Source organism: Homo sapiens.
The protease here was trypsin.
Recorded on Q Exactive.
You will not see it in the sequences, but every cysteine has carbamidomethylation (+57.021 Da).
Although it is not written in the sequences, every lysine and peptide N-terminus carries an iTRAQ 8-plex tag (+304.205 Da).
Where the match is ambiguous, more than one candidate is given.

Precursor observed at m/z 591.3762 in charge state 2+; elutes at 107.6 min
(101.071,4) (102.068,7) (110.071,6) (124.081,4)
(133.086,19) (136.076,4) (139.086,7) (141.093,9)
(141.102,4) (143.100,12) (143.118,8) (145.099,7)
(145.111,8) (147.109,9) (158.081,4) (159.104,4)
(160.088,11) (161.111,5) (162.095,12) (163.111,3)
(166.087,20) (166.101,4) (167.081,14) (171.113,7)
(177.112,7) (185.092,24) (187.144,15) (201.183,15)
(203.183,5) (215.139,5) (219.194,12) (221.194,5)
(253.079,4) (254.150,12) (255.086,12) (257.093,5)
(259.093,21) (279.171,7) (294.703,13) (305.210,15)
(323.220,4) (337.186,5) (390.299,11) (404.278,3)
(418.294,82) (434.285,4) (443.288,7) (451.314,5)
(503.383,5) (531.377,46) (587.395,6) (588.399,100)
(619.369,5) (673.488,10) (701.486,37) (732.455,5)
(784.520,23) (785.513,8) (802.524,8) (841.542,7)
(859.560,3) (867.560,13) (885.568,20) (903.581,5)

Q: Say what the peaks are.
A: y1+ +F at 166.09, y2+ +I at 279.17, b1+ +L at 418.29, b2+ +I at 531.38, b3+ +G at 588.40, b4+ +L at 701.49, b5+ +T at 802.52, b6+ +T at 903.58, b5-H2O+ at 784.52, b6-H2O+ at 885.57, a1+ at 390.30, a2+ at 503.38, a4+ at 673.49, int. IG-CO at 143.12, int. IG at 171.11, int. LT-CO at 187.14, int. LT at 215.14, cleaved tag at 305.21

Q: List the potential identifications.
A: LIGLTTIF
P(correct): 99%